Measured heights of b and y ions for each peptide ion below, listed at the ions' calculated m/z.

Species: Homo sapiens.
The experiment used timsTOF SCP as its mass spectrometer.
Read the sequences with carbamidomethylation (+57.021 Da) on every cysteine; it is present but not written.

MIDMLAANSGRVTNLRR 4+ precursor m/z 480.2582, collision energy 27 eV
245.132  29 "b2"
279.677  57 "y4++"
360.159  100 "b3"
444.304  45 "y3"
486.297  52 "y8++"
529.812  43 "y9++"
558.347  13 "y4"
586.834  41 "y10++"
622.353  44 "y11++"
657.871  37 "y12++"
714.413  36 "y13++"
779.933  30 "y14++"
837.447  48 "y15++"

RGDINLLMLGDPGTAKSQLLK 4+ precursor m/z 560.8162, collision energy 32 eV
278.646  8 "b5++"
329.157  30 "b3"
335.188  6 "b6++"
373.281  4 "y3"
442.241  30 "b4"
444.779  20 "y8++"
473.290  12 "y9++"
501.340  9 "y4"
521.816  43 "y10++"
542.303  22 "b10++"
556.284  100 "b5"
579.330  15 "y11++"
588.372  21 "y5"
607.841  15 "y12++"
664.383  12 "y13++"
669.368  25 "b6"
716.466  5 "y6"
782.452  18 "b7"
787.504  8 "y7"
888.551  3 "y8"
913.492  12 "b8"
945.573  8 "y9"
1042.575  15 "y20++"
1042.625  13 "y10"
1214.674  10 "y12"

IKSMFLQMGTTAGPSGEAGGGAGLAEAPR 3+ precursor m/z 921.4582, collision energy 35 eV
242.186  55 "b2"
272.172  45 "y2"
343.209  87 "y3"
449.741  8 "y10++"
460.259  37 "b4"
472.251  48 "y4"
478.251  57 "y11++"
513.770  68 "y12++"
543.289  38 "y5"
578.291  49 "y13++"
607.327  38 "b5"
619.817  77 "b11++"
656.373  9 "y6"
683.846  32 "b13++"
698.844  100 "y16++"
713.394  97 "y7"
720.411  48 "b6"
727.355  43 "y17++"
732.373  53 "b14++"
762.874  43 "y18++"
775.889  95 "b15++"
784.431  39 "y8"
804.400  41 "b16++"
813.398  56 "y19++"
841.453  38 "y9"
848.470  34 "b7"
863.921  52 "y20++"
868.921  41 "b17++"
892.432  40 "y21++"
898.474  39 "y10"
904.440  60 "b18++"
955.496  40 "y11"
957.952  73 "y22++"
979.510  52 "b8"
989.972  54 "b21++"
1025.490  39 "b22++"
1026.533  28 "y12"
1036.532  48 "b9"
1054.001  39 "b23++"
1212.597  39 "y14"
1366.686  18 "b13"

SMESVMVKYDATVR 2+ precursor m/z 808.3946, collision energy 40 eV
348.122  47 "b3"
435.154  67 "b4"
446.272  51 "y4"
561.299  11 "y5"
724.362  71 "y6"
852.457  78 "y7"
951.526  100 "y8"
1082.566  66 "y9"

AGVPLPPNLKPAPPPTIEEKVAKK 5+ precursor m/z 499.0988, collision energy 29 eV
325.187  59 "b4"
346.245  30 "y3"
438.271  60 "b5"
445.313  40 "y4"
472.792  60 "y8++"
571.843  57 "y10++"
620.369  45 "y11++"
632.377  33 "b7"
668.895  100 "y12++"
702.451  67 "y6"
831.493  8 "y7"
1239.731  53 "y11"

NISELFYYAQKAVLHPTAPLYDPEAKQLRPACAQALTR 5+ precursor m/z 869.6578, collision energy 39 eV
228.134  54 "b2"
315.166  55 "b3"
330.195  42 "y6++"
444.209  18 "b4"
460.288  31 "y4"
557.293  54 "b5"
572.306  15 "y10++"
588.346  33 "y5"
628.848  59 "y11++"
659.383  14 "y6"
679.343  63 "b11++"
692.878  46 "y12++"
704.361  14 "b6"
714.862  42 "b12++"
756.925  26 "y13++"
792.444  59 "y14++"
819.414  52 "y7"
856.965  61 "y15++"
867.425  33 "b7"
905.491  100 "y16++"
987.504  21 "y9"
988.517  22 "b17++"
1101.078  19 "y19++"
1185.123  39 "y21++"

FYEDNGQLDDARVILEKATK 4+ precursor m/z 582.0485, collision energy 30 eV
248.160  63 "y2"
311.139  77 "b2"
319.198  40 "y3"
440.182  8 "b3"
447.293  39 "y4"
529.340  35 "y9++"
555.209  42 "b4"
564.859  89 "y10++"
576.335  23 "y5"
622.372  75 "y11++"
669.251  40 "b5"
679.886  43 "y12++"
689.419  43 "y6"
726.273  100 "b6"
736.428  65 "y13++"
828.968  47 "y15++"
875.426  57 "b15++"
943.503  42 "y17++"
1128.710  30 "y10"

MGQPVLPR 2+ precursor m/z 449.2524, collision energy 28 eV
272.172  97 "y2"
317.128  98 "b3"
484.324  80 "y4"
581.377  98 "y5"
709.436  100 "y6"
766.457  39 "y7"